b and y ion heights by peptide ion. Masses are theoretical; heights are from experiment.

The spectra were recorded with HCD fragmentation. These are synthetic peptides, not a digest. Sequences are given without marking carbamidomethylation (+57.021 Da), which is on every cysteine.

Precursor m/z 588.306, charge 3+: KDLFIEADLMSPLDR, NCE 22
[
(175.1190 3) [y1]
(250.6450 16) [y4^2+]
(294.1610 26) [y5^2+]
(359.6812 9) [y6^2+]
(403.2299 3) [y3]
(409.2263 3) [b7^2+]
(416.2233 4) [y7^2+]
(466.7398 13) [b8^2+]
(500.2827 57) [y4]
(504.2816 6) [b4]
(523.2819 16) [b9^2+]
(587.3148 100) [y5]
(617.3657 12) [b5]
(632.3181 10) [b11^2+]
(718.3552 54) [y6]
(746.4083 10) [b6]
(817.4454 6) [b7]
(831.4393 6) [y7]
(932.4724 47) [b8]
(946.4662 4) [y8]
(1017.5034 3) [y9]
(1045.5564 47) [b9]
(1176.5969 10) [b10]
(1263.6289 3) [b11]
]

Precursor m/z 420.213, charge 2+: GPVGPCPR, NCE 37
[
(155.0815 65) [b2]
(175.1190 10) [y1]
(254.1499 4) [b3]
(265.1312 3) [y4^2+]
(272.1717 16) [y2]
(311.1714 3) [b4]
(432.2024 6) [y3]
(529.2551 34) [y4]
(586.2766 100) [y5]
(685.3450 46) [y6]
]

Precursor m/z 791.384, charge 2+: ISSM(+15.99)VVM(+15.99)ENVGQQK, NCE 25
[
(147.1128 15) [y1]
(201.1234 7) [b2]
(275.1714 25) [y2]
(288.1554 4) [b3]
(403.2299 12) [y3]
(435.1908 26) [b4]
(460.2514 82) [y4]
(475.2240 1) [y8^2+]
(524.7582 3) [y9^2+]
(534.2592 41) [b5]
(559.3198 21) [y5]
(574.2924 4) [y10^2+]
(633.3276 27) [b6]
(647.8101 24) [y11^2+]
(673.3628 32) [y6]
(691.3262 69) [y12^2+]
(734.8422 26) [y13^2+]
(780.3630 10) [b7]
(802.4053 40) [y7]
(909.4056 7) [b8]
(949.4407 94) [y8]
(1023.4485 8) [b9]
(1048.5092 100) [y9]
(1122.5170 20) [b10]
(1147.5776 38) [y10]
(1179.5385 4) [b11]
(1294.6130 4) [y11]
(1307.5970 7) [b12]
(1381.6450 5) [y12]
(1435.6555 5) [b13]
(1468.6770 4) [y13]
]